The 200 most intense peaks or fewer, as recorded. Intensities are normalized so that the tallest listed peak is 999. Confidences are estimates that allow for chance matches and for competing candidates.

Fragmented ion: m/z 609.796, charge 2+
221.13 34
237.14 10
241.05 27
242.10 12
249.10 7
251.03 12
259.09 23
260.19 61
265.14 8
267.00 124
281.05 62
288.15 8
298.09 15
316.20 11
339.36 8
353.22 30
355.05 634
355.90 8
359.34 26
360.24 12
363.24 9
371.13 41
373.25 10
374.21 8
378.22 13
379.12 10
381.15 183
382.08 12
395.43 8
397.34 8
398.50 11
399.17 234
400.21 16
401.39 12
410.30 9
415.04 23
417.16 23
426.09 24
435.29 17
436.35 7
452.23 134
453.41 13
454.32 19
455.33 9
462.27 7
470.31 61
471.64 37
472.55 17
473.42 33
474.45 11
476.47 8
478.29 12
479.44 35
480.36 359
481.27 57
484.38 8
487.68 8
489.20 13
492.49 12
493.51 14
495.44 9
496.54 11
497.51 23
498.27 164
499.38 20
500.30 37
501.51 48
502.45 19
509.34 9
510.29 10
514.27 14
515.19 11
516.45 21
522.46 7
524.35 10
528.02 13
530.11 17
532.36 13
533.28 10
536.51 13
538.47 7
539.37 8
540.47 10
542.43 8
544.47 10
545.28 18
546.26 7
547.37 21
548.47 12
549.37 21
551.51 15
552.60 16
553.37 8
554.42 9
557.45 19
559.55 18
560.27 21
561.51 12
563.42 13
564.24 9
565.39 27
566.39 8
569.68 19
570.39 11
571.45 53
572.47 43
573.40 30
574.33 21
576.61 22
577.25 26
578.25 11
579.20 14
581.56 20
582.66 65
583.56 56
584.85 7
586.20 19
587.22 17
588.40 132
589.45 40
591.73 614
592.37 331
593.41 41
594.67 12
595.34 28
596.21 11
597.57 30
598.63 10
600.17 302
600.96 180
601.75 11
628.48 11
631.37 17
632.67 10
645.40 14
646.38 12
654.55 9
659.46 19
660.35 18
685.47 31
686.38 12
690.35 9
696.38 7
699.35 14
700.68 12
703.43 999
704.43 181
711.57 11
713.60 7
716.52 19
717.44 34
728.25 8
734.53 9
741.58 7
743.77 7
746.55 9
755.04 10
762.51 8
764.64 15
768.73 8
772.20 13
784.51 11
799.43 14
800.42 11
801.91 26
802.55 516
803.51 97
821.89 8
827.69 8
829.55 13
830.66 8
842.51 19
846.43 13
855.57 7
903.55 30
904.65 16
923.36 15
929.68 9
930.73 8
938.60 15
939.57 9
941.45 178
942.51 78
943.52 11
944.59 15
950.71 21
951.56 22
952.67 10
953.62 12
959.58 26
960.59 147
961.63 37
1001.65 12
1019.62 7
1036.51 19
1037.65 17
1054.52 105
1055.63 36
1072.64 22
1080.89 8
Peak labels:
260.19 y2
359.34 y3
473.42 y4
588.40 y5
703.43 y6
802.55 y7
903.55 y8
452.23 y8 2+
960.59 y9
259.09 b2
417.16 b4
959.58 b9
571.45 y5-NH3
685.47 y6-H2O
241.05 b2-H2O
399.17 b4-H2O
498.27 b5-H2O
941.45 b9-H2O
1054.52 b10-H2O
400.21 b4-H2O 13C
474.45 y4 13C
499.38 b5-H2O 13C
589.45 y5 13C
686.38 y6-H2O 13C
704.43 y6 13C
803.51 y7 13C
904.65 y8 13C
961.63 y9 13C
Top hit: EEGTVDDNVLK
Confidence: high
Elemental formula: C50H83N13O22; Calculated mass: 1217.5776 Da; Bonds covered: 8 of 10; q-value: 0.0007; Source protein: Cysteine--tRNA ligase (cysS, A0A1M5ZLV3)

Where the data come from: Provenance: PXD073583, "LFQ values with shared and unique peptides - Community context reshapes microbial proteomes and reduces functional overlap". Conditions of this sample: medium: YCFA medium. Protease: trypsin. Precursor fragmentation: CID. The fragment scans are low resolution (about ±0.5 m/z).